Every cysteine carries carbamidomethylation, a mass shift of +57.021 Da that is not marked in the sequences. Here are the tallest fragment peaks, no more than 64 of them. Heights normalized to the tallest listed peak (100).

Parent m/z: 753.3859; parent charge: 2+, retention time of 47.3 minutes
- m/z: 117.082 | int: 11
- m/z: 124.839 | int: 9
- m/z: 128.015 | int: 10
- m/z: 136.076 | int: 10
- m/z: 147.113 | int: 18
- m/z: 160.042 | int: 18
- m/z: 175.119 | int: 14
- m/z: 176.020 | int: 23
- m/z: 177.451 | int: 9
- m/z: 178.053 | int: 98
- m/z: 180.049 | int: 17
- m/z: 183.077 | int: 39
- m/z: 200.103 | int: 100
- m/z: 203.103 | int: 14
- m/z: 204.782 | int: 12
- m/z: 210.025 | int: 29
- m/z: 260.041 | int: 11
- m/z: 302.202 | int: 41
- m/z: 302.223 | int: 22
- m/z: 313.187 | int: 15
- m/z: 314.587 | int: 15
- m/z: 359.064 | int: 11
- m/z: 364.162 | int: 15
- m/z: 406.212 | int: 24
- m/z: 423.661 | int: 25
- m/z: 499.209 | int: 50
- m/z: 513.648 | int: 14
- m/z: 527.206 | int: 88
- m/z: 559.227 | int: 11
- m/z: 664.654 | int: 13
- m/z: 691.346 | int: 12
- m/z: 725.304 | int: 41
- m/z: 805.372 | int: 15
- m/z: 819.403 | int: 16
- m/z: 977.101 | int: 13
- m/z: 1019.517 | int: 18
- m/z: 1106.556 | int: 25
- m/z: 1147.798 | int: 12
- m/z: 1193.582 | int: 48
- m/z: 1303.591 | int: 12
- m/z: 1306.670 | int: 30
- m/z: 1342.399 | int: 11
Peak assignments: 147.113 [y1], 183.077 [b2-NH3], 200.103 [b2], 313.187 [b3], 406.212 [y3], 691.346 [y6], 819.403 [y7], 1019.517 [y9], 1106.556 [y10], 1193.582 [y11], 1306.670 [y12]
Candidate peptides:
- AQLSSSLQEGVMQK, 99%
Modifications: none | Calculated monoisotopic mass: 1504.7555 Da | Explained intensity: 33% | Backbone bonds with an ion: 8 of 13 | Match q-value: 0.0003 | Organism: Homo sapiens | Measured neutral mass: 1504.757 Da | Residues whose order the peaks leave open: A1-Q2, S6-L7, E9-V11, M12-Q13

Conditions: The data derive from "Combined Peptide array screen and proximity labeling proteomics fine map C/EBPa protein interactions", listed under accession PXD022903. Species of origin: Homo sapiens. NB4 cells grown with 1 mM biotin and doxycycline for 24 h, RIPA lysis, neutravidin-agarose pulldown, LysC/trypsin digestion, C18 stage tips; Easy-nLC1200, 2 h C18 gradient, Q Exactive HF-X, DDA top20, label-free quantification. Recorded for this sample: strain: NB4; material: cells; genotype: BirA* ligase only (control); extract: neutravidin pulldown of biotinylated proteins; method: BioID, label-free DDA, Q Exactive HF-X. enzyme=trypsin. Precursors were fragmented using HCD.